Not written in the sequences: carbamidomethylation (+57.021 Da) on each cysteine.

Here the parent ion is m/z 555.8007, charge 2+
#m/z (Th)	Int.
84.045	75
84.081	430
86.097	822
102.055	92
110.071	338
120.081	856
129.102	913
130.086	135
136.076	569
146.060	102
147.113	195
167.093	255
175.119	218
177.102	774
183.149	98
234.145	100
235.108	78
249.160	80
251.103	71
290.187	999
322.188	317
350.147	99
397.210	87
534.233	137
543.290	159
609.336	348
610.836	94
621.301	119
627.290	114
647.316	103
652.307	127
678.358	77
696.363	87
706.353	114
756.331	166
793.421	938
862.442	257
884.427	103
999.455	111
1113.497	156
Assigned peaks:
mz,ion
147.113,y1+ +K
234.145,y2+ +S
397.210,y3+ +Y
696.363,y6+ +NKG
793.421,y7+ +P
129.102,y1-H2O+
130.086,y1-NH3+
678.358,y6-H2O+
290.187,a2+
647.316,PNKGYS internal
84.081,immonium K-NH3
120.081,immonium F
136.076,immonium Y
Rank 1: (+42.01)-KFPNKGYSK (prob. 0.99)
Formula: C52H79N13O14
Backbone bonds with an ion: 5 of 8
Observed mass: 1109.587 Da

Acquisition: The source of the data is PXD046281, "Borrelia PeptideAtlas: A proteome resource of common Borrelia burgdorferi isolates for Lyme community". The sample derives from Borreliella burgdorferi.